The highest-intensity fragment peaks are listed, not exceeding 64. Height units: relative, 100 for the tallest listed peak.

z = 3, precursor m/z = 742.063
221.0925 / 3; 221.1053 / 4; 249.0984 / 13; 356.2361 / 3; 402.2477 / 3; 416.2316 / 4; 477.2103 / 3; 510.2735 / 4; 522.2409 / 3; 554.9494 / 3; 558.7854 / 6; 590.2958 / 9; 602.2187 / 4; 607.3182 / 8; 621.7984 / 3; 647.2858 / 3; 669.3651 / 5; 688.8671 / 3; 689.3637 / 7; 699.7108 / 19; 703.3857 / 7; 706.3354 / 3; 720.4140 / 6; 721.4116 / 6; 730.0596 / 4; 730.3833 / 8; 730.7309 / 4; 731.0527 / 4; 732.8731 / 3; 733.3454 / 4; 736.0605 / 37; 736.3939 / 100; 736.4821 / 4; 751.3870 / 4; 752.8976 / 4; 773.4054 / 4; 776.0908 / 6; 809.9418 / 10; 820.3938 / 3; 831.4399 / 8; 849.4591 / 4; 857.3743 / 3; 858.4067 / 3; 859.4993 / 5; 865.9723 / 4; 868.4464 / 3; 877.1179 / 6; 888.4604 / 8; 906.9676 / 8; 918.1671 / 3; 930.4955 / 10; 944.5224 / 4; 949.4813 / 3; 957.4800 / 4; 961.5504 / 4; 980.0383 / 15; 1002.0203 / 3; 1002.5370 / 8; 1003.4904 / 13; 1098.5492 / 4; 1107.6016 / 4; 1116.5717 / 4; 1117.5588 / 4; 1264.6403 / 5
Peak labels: b2-NH3 = 249.10, b4-NH3 = 477.21, y9++ = 558.79, b5-NH3 = 590.30, b5 = 607.32, y11++ = 688.87, b6-NH3 = 703.39, b6 = 720.41, precursor-H2O+++ = 736.06, precursor-NH3+++ = 736.39, y12++ = 752.90, b7-NH3 = 831.44, b14-H2O++ = 849.46, y14++ = 865.97, y7 = 888.46, b15-NH3++ = 906.97, y15++ = 930.50, b8-NH3 = 944.52, b16-NH3++ = 957.48, b8 = 961.55, y16++ = 980.04, y8 = 1003.49, y9-H2O = 1098.55, y9 = 1116.57
Sequence: QHVELLQIFIDHELNTFK
Estimated probability: 99%
Could also be: none
Chemical formula: C103H158N26O29
Cleavages seen: 10 of 17
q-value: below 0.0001
Order not shown by the fragments: Q1-H2, H12-K18

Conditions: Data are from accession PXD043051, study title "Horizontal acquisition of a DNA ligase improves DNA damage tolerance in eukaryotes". Sample origin: Adineta vaga. Conditions of this sample: material: whole animal soluble protein extract. Proteins were proteolysed with trypsin. The spectra were recorded on timsTOF Pro.